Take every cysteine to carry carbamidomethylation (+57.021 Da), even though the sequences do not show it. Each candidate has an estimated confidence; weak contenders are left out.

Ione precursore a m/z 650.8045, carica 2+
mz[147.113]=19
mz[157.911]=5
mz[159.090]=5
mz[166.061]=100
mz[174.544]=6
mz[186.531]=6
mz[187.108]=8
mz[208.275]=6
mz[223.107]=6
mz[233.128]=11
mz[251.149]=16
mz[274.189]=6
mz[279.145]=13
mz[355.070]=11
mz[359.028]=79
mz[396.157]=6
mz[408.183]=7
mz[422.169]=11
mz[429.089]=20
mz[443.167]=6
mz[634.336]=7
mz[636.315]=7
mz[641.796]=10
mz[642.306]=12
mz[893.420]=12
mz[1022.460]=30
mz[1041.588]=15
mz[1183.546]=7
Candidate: [+27.9949]-HIEMQVLCDK - strong, 85%
Precursor error: -0.5 ppm | Intensity explained: 49% | Cleavages seen: 5 of 9 | Source protein: Propionyl-CoA carboxylase alpha chain, mitochondrial (pcca-1, Q19842) | Position in protein: 255-264 | Protein's organism: Caenorhabditis elegans | Measured neutral mass: 1299.594 Da | Order not shown by the fragments: M4-L7, C8-D9
Identified fragments:
b1	166.061
y8	1022.460
y1	147.113
a2	251.149
b2	279.145
y7	893.420
y3	422.169
parent-18^2+	641.796
b3	408.183

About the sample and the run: The biological material was derived from Caenorhabditis elegans. Recorded for this sample: material: whole worm lysate, RNA bait pulldown; time: gravid adult; medium: NGM plates with E. coli HB101. Cleavage enzyme: trypsin. Data were collected on Q Exactive. Fragment peaks have been charge-reduced to 1+ wherever their charge could be determined.